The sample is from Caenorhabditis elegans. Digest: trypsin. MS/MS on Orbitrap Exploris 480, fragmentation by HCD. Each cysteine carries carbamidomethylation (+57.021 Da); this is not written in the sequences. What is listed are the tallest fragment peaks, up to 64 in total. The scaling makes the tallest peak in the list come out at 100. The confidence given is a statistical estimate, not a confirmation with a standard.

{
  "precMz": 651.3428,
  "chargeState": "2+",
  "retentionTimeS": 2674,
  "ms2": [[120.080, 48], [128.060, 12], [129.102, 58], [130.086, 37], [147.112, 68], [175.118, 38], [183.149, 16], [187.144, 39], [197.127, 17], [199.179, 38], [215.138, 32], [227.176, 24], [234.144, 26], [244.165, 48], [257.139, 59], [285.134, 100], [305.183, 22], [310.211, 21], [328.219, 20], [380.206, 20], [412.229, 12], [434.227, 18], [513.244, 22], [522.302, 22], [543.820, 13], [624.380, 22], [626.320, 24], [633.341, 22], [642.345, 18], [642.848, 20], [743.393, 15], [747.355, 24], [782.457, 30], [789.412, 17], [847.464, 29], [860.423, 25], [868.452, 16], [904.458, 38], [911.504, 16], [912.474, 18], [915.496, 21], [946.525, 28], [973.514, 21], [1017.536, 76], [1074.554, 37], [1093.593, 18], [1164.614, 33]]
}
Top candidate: HFIDLIEEASK
Estimated probability: 0.99
Modifications: none; Calculated monoisotopic mass: 1300.6663 Da; Mass error: +3.6 ppm; Share of listed intensity explained: 55%; Bonds covered: 9 of 10; Protein match: NUP160 middle TPR domain-containing protein (npp-6, Q8T8M4); Species: Caenorhabditis elegans; Residues the ladder does not order: I6-E7
Interpreted peaks:
  147.112 y1 +K
  234.144 y2 +S
  305.183 y3 +A
  434.227 y4 +E
  904.458 y8
  1017.536 y9 +I
  1164.614 y10 +F
  285.134 b2 +HF
  513.244 b4 +ID
  626.320 b5 +L
  868.452 b7 +IE
  129.102 y1-H2O
  130.086 y1-NH3
  380.206 b3-H2O
  257.139 a2
  642.345 parent-H2O++
  199.179 LI-CO internal
  227.176 LI internal
  120.080 F immonium
  642.848 parent-H2O++ M+1